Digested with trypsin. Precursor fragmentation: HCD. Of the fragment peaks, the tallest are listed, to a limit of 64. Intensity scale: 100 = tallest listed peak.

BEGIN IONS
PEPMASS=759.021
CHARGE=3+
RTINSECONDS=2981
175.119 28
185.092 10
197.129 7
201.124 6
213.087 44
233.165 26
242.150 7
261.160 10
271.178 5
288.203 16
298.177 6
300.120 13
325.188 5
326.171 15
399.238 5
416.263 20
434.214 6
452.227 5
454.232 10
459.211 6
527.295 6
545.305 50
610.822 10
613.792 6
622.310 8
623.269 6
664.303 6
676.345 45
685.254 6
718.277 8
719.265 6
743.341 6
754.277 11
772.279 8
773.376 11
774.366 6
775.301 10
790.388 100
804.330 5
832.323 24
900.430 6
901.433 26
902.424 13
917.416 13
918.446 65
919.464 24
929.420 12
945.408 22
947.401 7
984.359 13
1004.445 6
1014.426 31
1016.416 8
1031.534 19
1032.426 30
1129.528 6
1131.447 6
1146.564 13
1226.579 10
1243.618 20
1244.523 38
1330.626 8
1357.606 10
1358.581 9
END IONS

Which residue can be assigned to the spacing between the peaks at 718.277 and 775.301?
The gap amounts to 57.024; the matching residue is glycine (G) at residue mass 57.021.

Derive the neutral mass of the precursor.
The m/z less the proton mass (1.00728), all multiplied by 3, is 2274.041 Da.

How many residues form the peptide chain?
It has 19 residues.

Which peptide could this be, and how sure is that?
{"IFC(+57.02)C(+57.02)HGGLSPDLQNMEQIR": 0.99}

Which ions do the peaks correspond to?
175.119: y1; 185.092: internal SP; 201.124: internal LS; 213.087: internal PD; 233.165: a2; 242.150: internal LQ; 261.160: b2; 271.178: y2-NH3; 288.203: y2; 298.177: internal LSP; 300.120: internal SPD; 326.171: internal PDL; 399.238: y3-NH3; 416.263: y3; 454.232: internal PDLQ; 527.295: y4-H2O; 545.305: y4; 613.792: y10-NH3 2+; 622.310: y10 2+; 676.345: y5; 718.277: b5; 743.341: b13 2+; 775.301: b6; 790.388: y6; 804.330: a7; 832.323: b7; 900.430: y7-H2O; 917.416: a8; 918.446: y7; 945.408: b8; 1014.426: b9-H2O; 1031.534: y8; 1129.528: y9-NH3; 1146.564: y9; 1226.579: y10-NH3; 1243.618: y10; 1244.523: b11; 1357.606: b12

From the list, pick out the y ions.
y1, y2, y3, y4, y5, y6, y7, y8, y9 and y10.

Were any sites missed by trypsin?
It has none.

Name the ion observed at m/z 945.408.
The signal at m/z 945.408 is annotated b8: the first 8 residues (IFCCHGGL), charge 1+.